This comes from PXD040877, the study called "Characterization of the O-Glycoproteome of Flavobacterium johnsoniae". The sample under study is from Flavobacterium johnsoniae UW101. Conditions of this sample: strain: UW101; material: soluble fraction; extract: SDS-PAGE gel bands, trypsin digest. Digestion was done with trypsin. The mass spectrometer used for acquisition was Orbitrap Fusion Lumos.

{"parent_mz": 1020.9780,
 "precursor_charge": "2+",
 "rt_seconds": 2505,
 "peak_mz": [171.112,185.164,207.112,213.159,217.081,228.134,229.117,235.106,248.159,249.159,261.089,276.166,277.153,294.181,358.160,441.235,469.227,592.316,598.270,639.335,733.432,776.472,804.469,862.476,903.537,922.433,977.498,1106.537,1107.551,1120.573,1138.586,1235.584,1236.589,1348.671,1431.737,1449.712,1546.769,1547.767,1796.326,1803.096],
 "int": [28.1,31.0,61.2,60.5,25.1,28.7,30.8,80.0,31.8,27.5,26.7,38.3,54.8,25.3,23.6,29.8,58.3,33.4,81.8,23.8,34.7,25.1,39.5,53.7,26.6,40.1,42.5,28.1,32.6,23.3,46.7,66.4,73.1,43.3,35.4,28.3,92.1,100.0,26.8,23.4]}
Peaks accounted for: y6 733.432, y7 +E 862.476, y8 +D 977.498, y9 +E 1106.537, y10 +E 1235.584, y11 +I 1348.671, y12 +T 1449.712, y13 +P 1546.769, b2 +SF 235.106, a2 207.112, int. EPTI 441.235, y10 isotope 1236.589, y13 isotope 1547.767
Shortlist:
- SFMEPTIEEDEFGQVVR[+28.0313] (leaning)
Observed mass: 2039.941 Da